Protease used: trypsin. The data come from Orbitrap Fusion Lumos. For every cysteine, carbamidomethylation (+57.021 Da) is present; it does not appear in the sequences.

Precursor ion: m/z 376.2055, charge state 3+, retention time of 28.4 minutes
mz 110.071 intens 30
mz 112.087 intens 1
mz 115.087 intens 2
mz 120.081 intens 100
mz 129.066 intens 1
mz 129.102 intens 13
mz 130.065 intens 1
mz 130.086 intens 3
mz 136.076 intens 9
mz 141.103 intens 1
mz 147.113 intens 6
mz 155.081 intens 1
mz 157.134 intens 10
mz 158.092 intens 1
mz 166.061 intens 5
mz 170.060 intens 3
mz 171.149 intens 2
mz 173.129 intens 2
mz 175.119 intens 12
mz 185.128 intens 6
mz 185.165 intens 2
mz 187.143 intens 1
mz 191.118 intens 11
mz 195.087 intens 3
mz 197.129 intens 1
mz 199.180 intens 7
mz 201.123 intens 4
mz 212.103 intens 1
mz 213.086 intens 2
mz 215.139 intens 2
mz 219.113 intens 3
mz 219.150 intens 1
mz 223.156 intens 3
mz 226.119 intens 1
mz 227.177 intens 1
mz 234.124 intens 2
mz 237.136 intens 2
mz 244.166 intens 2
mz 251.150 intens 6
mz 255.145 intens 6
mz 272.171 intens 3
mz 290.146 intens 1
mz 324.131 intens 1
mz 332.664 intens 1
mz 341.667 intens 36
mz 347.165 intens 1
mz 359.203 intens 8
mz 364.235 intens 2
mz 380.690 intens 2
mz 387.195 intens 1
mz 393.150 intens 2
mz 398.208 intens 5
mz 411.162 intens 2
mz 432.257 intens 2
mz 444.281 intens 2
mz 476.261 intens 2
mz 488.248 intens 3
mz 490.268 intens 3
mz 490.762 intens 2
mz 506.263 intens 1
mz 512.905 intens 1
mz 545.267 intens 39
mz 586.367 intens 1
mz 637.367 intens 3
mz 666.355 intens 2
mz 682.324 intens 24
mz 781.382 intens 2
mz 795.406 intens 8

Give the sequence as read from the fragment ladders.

Since the precursor at m/z 376.2055 has charge 3+, its neutral mass is 1125.595 Da.

The y-ion series, read from the C-terminus, with a start of 19.018 (water plus a proton):
y1 175.119: +156.101 = R
y2 272.171: +97.052 = P
y3 359.203: +87.032 = S
y4 488.248: +129.045 = E
y5 545.267: +57.019 = G
y6 682.324: +137.057 = H
y7 795.406: +113.082 = L/I
Gap from the last y ion to MH+: 331.20 = a gap of unknown composition

Putting the steps together: [331.20]LHGESPR. This is not a full sequence. Leu and Ile weigh the same, so both are written L.

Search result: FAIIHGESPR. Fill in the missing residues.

331.20 Da is FAI, whose residues add up to 331.190.
Total: 1125.593 Da calculated, 1125.595 Da from the precursor.

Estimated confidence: near certain, 99%
Ions assigned: 175.119 y(1), 272.171 y(2), 359.203 y(3), 488.248 y(4), 545.267 y(5), 682.324 y(6), 341.667 y(6)^2+, 795.406 y(7), 398.208 y(7)^2+, 490.268 y(9)^2+, 219.113 b(2), 158.092 y(1)-NH3, 255.145 y(2)-NH3, 332.664 y(6)-H2O^2+, 191.118 a(2), 157.134 int(AI-CO), 185.128 int(AI), 195.087 int(HG), 199.180 int(II-CO), 223.156 int(IH-CO), 227.177 int(II), 251.150 int(IH), 324.131 int(HGE), 364.235 int(IIH), 411.162 int(HGES), 110.071 imm. H, 112.087 imm. R-NH3, 120.081 imm. F